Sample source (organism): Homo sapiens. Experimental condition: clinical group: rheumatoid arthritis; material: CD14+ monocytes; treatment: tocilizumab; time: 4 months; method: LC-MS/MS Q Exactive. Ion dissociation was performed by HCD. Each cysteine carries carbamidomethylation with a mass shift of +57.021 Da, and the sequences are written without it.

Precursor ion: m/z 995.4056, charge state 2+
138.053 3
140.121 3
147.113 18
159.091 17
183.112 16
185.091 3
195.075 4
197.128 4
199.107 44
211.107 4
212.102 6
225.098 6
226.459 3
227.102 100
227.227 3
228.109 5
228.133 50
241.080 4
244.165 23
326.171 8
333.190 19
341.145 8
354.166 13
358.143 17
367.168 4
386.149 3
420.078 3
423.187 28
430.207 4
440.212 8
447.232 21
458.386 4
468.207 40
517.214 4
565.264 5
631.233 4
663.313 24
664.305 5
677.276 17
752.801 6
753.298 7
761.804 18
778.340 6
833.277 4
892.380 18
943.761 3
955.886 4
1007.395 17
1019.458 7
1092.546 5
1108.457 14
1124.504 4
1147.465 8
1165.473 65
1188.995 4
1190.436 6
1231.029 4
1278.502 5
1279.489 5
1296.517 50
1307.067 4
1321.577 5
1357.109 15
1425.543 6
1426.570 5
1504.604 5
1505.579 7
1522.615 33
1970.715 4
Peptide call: [Gln->pyro-Glu]-QELNPEMGTDNDSENWK [99%]
Mods: cyclisation to pyroglutamate on the N-terminus | Elemental formula: C82H120N22O34S | Calculated monoisotopic mass: 1988.8058 Da | Neutral mass: 1988.797 Da
Peak assignments: 147.113 = y1; 159.091 = imm W; 199.107 = internal-PE-CO; 212.102 = internal-NP; 227.102 = internal-PE; 228.133 = internal-LN; 241.080 = b2; 326.171 = a3; 333.190 = y2; 341.145 = internal-NPE; 354.166 = b3; 358.143 = internal-PEM; 430.207 = y3-NH3; 440.212 = a4; 447.232 = y3; 468.207 = b4; 565.264 = b5; 663.313 = y5; 677.276 = b6-NH3; 752.801 = y13-H2O^2; 753.298 = y13-NH3^2; 761.804 = y13^2; 778.340 = y6; 892.380 = y7; 1007.395 = y8; 1108.457 = y9; 1147.465 = y10-H2O; 1165.473 = y10; 1278.502 = y11-H2O; 1279.489 = y11-NH3; 1296.517 = y11; 1425.543 = y12; 1504.604 = y13-H2O; 1505.579 = y13-NH3; 1522.615 = y13